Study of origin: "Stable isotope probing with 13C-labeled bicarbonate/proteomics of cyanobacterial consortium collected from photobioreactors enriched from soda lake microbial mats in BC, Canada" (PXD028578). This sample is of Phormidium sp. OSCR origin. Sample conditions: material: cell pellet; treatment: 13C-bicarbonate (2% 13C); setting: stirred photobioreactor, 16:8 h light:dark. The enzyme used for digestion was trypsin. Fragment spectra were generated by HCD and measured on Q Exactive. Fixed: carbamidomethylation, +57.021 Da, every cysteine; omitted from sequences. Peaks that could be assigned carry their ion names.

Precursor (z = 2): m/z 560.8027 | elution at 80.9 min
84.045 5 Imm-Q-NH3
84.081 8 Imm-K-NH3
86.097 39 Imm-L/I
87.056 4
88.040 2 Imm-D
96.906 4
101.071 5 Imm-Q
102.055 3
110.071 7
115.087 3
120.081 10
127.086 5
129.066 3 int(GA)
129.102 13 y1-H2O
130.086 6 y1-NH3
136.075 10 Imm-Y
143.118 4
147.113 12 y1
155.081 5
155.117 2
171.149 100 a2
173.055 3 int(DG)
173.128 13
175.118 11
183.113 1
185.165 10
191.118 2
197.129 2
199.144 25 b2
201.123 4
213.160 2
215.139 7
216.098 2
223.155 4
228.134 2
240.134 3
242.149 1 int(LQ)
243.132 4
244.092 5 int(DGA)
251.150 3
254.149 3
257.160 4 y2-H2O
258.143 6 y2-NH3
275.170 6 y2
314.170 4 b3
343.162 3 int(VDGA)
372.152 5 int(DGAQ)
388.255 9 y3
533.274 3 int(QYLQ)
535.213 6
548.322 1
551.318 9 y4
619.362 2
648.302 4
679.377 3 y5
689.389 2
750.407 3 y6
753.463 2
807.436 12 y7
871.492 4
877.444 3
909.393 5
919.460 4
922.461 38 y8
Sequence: VVDGAQYLQK
Chance of being right: 0.99
Mods: none
Theoretical neutral mass: 1119.5924 Da
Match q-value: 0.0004
Observed mass: 1119.591 Da
Stretches of unproven order: none